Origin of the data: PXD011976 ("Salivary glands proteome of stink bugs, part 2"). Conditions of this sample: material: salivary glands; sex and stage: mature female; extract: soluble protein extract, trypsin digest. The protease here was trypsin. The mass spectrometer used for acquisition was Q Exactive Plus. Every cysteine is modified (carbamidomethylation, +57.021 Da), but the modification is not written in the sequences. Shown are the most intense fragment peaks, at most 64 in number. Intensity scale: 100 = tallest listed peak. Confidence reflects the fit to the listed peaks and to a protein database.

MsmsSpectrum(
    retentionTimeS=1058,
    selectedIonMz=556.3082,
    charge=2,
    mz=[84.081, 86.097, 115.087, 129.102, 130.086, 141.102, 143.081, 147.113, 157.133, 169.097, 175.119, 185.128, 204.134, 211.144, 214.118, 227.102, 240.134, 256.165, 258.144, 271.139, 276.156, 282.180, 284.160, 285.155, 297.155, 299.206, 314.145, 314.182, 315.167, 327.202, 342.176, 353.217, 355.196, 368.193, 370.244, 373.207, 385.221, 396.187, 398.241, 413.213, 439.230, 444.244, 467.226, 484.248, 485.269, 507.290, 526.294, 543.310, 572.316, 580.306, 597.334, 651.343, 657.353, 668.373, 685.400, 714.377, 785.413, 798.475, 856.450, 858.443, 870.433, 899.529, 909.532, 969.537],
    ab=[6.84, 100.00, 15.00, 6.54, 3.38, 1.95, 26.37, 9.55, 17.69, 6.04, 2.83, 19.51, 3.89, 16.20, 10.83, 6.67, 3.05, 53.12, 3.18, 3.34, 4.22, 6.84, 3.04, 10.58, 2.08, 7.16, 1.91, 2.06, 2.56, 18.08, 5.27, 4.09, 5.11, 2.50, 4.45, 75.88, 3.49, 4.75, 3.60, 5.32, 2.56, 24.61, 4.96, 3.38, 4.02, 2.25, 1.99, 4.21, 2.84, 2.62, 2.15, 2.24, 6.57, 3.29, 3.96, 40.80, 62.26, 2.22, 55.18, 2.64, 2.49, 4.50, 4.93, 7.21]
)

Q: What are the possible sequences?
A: AALAAGNVAPEK - very high

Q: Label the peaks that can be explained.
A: 84.081: imm(K-NH3) | 86.097: imm(L/I) | 115.087: a2 | 129.102: y1-H2O | 130.086: y1-NH3 | 141.102: internal AP-CO | 143.081: b2 | 147.113: y1 | 157.133: internal AL-CO | 169.097: internal AP | 185.128: internal AL | 227.102: internal PE | 256.165: b3 | 258.144: y2-H2O | 271.139: internal GNV | 276.156: y2 | 285.155: internal NVA | 299.206: a4 | 314.145: internal AAGN | 327.202: b4 | 342.176: internal AGNV | 355.196: y3-H2O | 370.244: a5 | 373.207: y3 | 398.241: b5 | 444.244: y4 | 485.269: y10(2+) | 543.310: y5 | 651.343: b8-NH3 | 657.353: y6 | 668.373: b8 | 714.377: y7 | 785.413: y8 | 856.450: y9 | 969.537: y10
Probable co-eluting peptide: VNTLIRPDGK, 2+, precursor 556.83. Ions: 204.134: y2 | 214.118: b2 | 315.167: b3 | 572.316: y5 | 685.400: y6 | 899.529: y8